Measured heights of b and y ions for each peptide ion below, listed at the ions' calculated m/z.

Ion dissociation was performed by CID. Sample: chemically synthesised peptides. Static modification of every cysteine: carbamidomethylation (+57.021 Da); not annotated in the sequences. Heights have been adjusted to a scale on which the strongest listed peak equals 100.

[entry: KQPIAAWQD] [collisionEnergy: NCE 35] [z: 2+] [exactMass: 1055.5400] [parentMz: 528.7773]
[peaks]
257.161|14 "b2"
262.103|28 "y2"
354.214|1 "b3"
398.229|58 "b7 2+"
448.183|65 "y3"
462.259|100 "b8 2+"
467.298|76 "b4"
519.220|83 "y4"
538.335|42 "b5"
590.257|52 "y5"
609.372|96 "b6"
703.341|3 "y6"
795.451|70 "b7"
800.394|59 "y7"
923.510|4 "b8"

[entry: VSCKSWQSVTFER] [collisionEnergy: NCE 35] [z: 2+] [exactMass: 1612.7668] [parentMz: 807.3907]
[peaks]
304.162|3 "y2"
347.138|3 "b3"
451.230|9 "y3"
475.233|7 "b4"
526.762|4 "y8 2+"
552.278|35 "y4"
562.265|12 "b5"
634.325|18 "y10 2+"
651.346|12 "y5"
714.340|45 "y11 2+"
720.335|3 "b12 2+"
738.378|46 "y6"
748.345|13 "b6"
757.856|29 "y12 2+"
866.437|34 "y7"
876.403|14 "b7"
963.435|3 "b8"
1052.516|53 "y8"
1062.504|11 "b9"
1139.548|100 "y9"
1163.551|3 "b10"
1267.643|9 "y10"
1310.620|1 "b11"
1427.674|1 "y11"
1439.662|5 "b12"

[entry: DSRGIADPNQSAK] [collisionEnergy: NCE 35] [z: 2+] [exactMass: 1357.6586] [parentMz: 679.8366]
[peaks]
305.182|2 "y3"
359.167|1 "b3"
529.273|1 "b5"
571.265|1 "b11 2+"
600.310|18 "b6"
622.323|77 "y12 2+"
644.336|100 "y6"
715.337|97 "b7"
759.363|2 "y7"
830.400|2 "y8"
926.433|2 "b9"
1000.506|3 "y10"
1054.491|3 "b10"
1141.523|2 "b11"
1212.560|4 "b12"

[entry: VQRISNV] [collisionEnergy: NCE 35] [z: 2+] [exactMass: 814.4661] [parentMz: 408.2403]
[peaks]
118.086|4 "y1"
228.134|34 "b2"
232.129|28 "y2"
292.679|4 "b5 2+"
294.677|2 "y5 2+"
319.161|26 "y3"
349.701|92 "b6 2+"
358.706|32 "y6 2+"
384.235|49 "b3"
432.245|23 "y4"
497.319|47 "b4"
584.352|64 "b5"
588.346|100 "y5"
698.394|53 "b6"
716.405|28 "y6"

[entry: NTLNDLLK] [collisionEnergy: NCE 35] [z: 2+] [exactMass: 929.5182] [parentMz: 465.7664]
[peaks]
216.098|33 "b2"
329.182|8 "b3"
408.745|8 "y7 2+"
602.351|38 "y5"
715.435|100 "y6"
784.420|4 "b7"

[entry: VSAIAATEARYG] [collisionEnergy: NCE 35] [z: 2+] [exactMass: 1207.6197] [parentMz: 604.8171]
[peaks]
187.108|1 "b2"
239.103|31 "y2"
258.145|8 "b3"
371.229|18 "b4"
395.204|26 "y3"
442.266|27 "b5"
466.241|49 "y4"
485.769|86 "b10 2+"
511.767|6 "y10 2+"
513.303|22 "b6"
567.301|32 "b11 2+"
595.283|27 "y5"
614.351|5 "b7"
696.331|60 "y6"
743.393|22 "b8"
767.368|70 "y7"
814.430|15 "b9"
838.405|75 "y8"
951.489|10 "y9"
970.532|100 "b10"
1022.527|8 "y10"
1109.559|2 "y11"

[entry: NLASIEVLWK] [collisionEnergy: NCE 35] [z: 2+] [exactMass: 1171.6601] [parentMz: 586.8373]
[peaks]
228.134|29 "b2"
299.171|25 "b3"
333.192|19 "y2"
386.203|7 "b4"
437.755|1 "y7 2+"
446.276|7 "y3"
473.274|3 "y8 2+"
499.287|4 "b5"
529.816|8 "y9 2+"
545.345|9 "y4"
628.330|4 "b6"
674.387|21 "y5"
727.398|4 "b7"
787.471|18 "y6"
840.483|14 "b8"
874.503|63 "y7"
945.540|100 "y8"
1026.562|7 "b9"

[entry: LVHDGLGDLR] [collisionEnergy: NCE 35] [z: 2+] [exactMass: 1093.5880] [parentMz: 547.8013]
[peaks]
175.119|4 "y1"
213.160|1 "b2"
288.203|65 "y2"
350.219|9 "b3"
403.230|1 "y3"
441.725|100 "y8 2+"
460.251|6 "y4"
465.246|7 "b4"
491.259|8 "y9 2+"
522.267|2 "b5"
573.336|2 "y5"
630.357|14 "y6"
635.351|6 "b6"
692.373|2 "b7"
745.384|18 "y7"
807.400|40 "b8"
882.443|10 "y8"
920.484|1 "b9"

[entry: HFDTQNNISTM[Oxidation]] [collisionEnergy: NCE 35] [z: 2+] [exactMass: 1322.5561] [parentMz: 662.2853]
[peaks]
267.101|13 "y2"
354.133|34 "y3"
467.217|8 "y4"
485.723|2 "b8 2+"
501.209|3 "b4"
529.239|1 "b9 2+"
579.762|4 "b10 2+"
581.260|4 "y5"
629.268|15 "b5"
695.303|4 "y6"
743.311|6 "b6"
823.361|2 "y7"
857.354|13 "b7"
970.438|100 "b8"
1039.436|2 "y9"
1057.470|18 "b9"
1158.517|15 "b10"

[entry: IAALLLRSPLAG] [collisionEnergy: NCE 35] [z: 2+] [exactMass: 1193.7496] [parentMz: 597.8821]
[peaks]
185.128|3 "b2"
256.166|8 "b3"
357.213|12 "y4"
369.250|19 "b4"
444.245|22 "y5"
468.305|15 "b9 2+"
470.303|1 "y9 2+"
482.334|29 "b5"
505.821|6 "y10 2+"
524.847|49 "b10 2+"
541.340|4 "y11 2+"
560.366|100 "b11 2+"
713.430|36 "y7"
751.519|32 "b7"
826.515|21 "y8"
838.551|22 "b8"
935.604|3 "b9"
939.599|4 "y9"
1010.636|6 "y10"
1048.688|12 "b10"